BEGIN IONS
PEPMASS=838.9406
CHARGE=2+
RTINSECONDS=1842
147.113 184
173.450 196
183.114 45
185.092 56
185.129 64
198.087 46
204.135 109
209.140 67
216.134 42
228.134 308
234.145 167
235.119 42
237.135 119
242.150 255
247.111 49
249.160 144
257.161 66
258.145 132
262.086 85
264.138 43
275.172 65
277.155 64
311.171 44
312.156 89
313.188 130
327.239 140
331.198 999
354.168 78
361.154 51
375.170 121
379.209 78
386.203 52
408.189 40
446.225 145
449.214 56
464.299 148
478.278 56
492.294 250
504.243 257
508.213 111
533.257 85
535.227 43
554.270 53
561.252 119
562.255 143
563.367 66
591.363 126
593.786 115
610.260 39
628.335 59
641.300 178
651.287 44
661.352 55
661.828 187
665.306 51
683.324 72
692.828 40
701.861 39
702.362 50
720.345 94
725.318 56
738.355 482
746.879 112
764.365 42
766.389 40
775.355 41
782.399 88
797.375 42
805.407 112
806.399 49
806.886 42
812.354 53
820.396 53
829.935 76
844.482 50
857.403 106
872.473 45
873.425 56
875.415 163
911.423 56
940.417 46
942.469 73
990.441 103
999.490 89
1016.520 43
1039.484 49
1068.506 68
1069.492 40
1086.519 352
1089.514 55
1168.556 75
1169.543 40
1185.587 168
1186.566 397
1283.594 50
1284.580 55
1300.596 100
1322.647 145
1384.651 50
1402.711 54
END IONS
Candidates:
  IAGIHVSGHGSKEEQK, probability 0.99
Mods: none
Formula: C71H117N23O24
Precursor error: +1.5 ppm
Explained intensity: 33%
Bond coverage: 13 of 15
Order taken from the database: G10-S11
What each peak is:
147.11 y(1)
185.13 b(2)
242.15 b(3)
257.16 y(2)-H2O
258.15 y(2)-NH3
275.17 y(2)
379.21 int AGIH
386.20 y(3)-H2O
464.30 a(5)
492.29 b(5)
533.26 y(4)
563.37 a(6)
591.36 b(6)
628.34 b(13)-H2O²⁺
661.35 y(5)
661.83 y(12)²⁺
701.86 b(14)²⁺
702.36 b(14)²⁺ M+1
746.88 y(14)²⁺
782.40 y(15)²⁺
805.41 y(7)
829.94 prec-H2O²⁺
844.48 a(9)
872.47 b(9)
942.47 y(8)
999.49 y(9)
1016.52 b(11)
1068.51 y(10)-H2O
1069.49 y(10)-NH3
1086.52 y(10)
1168.56 y(11)-NH3
1185.59 y(11)
1322.65 y(12)
1402.71 b(14)

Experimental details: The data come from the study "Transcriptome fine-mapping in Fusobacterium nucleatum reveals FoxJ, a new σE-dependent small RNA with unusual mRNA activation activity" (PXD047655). The biological material was derived from Fusobacterium nucleatum subsp. nucleatum ATCC 23726. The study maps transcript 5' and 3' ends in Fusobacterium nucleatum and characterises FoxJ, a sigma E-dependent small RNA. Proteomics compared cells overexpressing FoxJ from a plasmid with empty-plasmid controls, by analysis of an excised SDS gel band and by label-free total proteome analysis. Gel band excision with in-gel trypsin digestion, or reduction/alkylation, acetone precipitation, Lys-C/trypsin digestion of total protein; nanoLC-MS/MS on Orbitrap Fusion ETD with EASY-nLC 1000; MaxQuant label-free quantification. Conditions of this sample: strain: ATCC 23726; material: cells; genome: NZ_CP028109.1. Peptides were generated by digestion with trypsin. Fragmentation was carried out by HCD, with Orbitrap Fusion as the instrument.